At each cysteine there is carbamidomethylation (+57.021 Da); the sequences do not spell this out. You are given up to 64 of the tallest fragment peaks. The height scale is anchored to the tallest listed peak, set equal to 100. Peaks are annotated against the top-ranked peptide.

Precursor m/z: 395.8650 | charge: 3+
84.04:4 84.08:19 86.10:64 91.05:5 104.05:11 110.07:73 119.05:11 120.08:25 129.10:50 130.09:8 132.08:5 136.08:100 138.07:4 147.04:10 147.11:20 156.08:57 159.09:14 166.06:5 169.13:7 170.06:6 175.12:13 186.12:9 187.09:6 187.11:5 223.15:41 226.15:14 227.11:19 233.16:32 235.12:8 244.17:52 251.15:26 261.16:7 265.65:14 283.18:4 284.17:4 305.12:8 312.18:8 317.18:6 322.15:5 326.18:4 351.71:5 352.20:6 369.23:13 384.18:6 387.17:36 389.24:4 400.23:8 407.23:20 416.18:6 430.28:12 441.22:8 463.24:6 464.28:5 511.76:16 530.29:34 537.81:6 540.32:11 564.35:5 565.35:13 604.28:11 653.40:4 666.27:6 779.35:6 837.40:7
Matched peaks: y1 147.11 | y2 244.17 | y3 407.23 | y7 837.40 | y9++ 511.76 | b6 666.27 | b7 779.35 | y1-H2O 129.10 | y1-NH3 130.09 | y2-H2O 226.15 | GKDD internal 416.18 | immonium K-NH3 84.08 | immonium L/I 86.10 | immonium Y 136.08
Hits:
1. YGKDDSLYPK (0.99)
PTMs: none; Molecular formula: C54H80N12O18; Precursor error: +1.5 ppm; Explained intensity: 37%; Organism: Psylliodes chrysocephalus; Neutral mass: 1184.573 Da

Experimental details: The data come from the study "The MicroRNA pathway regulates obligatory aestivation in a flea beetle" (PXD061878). Taxon: Psylliodes chrysocephalus. Recorded for this sample: material: whole body, adult females (pool of 4). Proteolysis was carried out with trypsin. Precursors were fragmented using HCD; instrument: Q Exactive.